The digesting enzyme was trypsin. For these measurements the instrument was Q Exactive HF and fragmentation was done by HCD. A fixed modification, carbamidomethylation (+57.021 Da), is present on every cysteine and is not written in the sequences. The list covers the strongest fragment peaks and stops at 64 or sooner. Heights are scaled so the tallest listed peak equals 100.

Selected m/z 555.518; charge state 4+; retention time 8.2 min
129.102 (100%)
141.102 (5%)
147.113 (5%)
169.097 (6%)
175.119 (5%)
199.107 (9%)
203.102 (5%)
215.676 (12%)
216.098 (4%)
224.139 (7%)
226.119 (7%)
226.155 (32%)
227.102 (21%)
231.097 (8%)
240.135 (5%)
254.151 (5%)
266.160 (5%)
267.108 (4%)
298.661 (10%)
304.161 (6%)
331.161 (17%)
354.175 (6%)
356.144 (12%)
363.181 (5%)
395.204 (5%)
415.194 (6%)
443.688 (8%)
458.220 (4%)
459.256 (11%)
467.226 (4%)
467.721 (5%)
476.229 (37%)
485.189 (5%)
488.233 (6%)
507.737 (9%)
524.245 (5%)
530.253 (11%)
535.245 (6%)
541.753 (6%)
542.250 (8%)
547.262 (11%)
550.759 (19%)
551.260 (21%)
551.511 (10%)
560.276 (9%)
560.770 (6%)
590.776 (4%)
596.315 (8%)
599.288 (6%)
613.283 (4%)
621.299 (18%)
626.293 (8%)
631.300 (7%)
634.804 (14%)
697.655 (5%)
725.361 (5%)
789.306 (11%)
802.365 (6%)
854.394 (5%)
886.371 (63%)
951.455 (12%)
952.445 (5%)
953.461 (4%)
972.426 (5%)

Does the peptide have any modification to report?
No, there is none to report.

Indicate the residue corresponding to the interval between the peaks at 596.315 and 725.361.
Observed difference: 129.046. Matching residue: glutamate (E). Residue mass: 129.043.

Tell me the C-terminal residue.
Serine, symbol S.

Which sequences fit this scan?
KTEEKPEEEPAPEEHKPQS
Match probability: 99%

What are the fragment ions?
ion	m/z
y2-H2O+	216.098
y5++	298.661
y3+	331.161
y6-H2O++	354.175
int PEE	356.144
y6++	363.181
int EHK	395.204
y4+	459.256
y8-H2O++	467.226
y8-NH3++	467.721
y8++	476.229
int PEEE	485.189
b4+	488.233
int EEHK	524.245
y14+++	535.245
b9-H2O++	541.753
b9-NH3++	542.250
b9++	550.759
precursor-NH3++++	551.260
precursor-NH3++++ isotope	551.511
y10++	560.276
b10-NH3++	590.776
y5+	596.315
b10++	599.288
int PEEHK	621.299
b11-NH3++	626.293
b11++	634.804
y18+++	697.655
y6+	725.361
y14++	802.365
y7+	854.394
y8+	951.455
b8-H2O+	953.461

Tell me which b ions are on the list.
b4, b9, b10 and b11.

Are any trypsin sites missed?
1 missed, following K1.

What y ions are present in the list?
y3, y4, y5, y6, y7, y8, y10, y14 and y18.

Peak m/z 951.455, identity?
The ion y8+ gives the peak at m/z 951.455; it corresponds to the last 8 residues (PEEHKPQS), charge 1+.